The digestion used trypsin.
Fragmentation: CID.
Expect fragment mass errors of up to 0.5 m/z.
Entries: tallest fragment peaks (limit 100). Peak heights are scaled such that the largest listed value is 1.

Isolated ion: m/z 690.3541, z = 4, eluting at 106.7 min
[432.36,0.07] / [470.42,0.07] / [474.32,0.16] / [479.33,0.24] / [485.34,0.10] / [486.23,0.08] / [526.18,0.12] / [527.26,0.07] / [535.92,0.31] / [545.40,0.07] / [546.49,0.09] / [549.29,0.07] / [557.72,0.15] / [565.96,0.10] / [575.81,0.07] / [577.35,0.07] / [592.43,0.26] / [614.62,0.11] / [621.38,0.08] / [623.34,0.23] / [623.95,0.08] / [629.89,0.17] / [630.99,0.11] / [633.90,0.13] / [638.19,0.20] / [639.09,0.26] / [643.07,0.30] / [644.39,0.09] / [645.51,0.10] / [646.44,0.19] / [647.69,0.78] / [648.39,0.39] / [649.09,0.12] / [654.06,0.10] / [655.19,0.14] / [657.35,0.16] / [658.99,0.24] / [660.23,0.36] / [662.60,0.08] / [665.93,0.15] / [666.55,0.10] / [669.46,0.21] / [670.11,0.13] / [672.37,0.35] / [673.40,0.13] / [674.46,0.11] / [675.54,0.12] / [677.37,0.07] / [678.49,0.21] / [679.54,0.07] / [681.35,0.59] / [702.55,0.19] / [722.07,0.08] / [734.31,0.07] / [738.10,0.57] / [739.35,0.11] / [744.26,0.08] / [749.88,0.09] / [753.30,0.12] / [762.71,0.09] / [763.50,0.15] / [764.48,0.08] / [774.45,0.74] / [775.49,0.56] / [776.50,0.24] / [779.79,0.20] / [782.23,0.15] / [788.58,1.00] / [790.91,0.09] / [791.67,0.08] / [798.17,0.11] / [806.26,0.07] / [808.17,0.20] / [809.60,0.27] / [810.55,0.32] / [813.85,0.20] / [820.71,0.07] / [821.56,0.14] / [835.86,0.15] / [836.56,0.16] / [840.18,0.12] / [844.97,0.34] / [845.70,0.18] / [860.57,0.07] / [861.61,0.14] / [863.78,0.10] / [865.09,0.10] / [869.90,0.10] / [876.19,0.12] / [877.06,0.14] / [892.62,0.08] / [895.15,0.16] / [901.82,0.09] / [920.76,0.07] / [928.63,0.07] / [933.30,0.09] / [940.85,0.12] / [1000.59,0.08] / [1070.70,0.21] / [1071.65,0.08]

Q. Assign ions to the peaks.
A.
645.51,y5
774.45,y6
702.55,y13^2
738.10,y14^2
788.58,y15^2
844.97,y16^2
549.29,b5
648.39,b6
763.50,b7
860.57,b8
1070.70,b10
535.92,b10^2
643.07,b12^2
678.49,b13^2
722.07,b14^2
806.26,b16^2
861.61,y7 or b17-H2O^2
764.48,b7 13C
1071.65,b10 13C

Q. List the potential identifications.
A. DGFTKVDPPILTASAPEGTSELFHTK, 0.99

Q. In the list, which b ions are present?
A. b5, b6, b7, b8, b10, b12, b13, b14 and b16.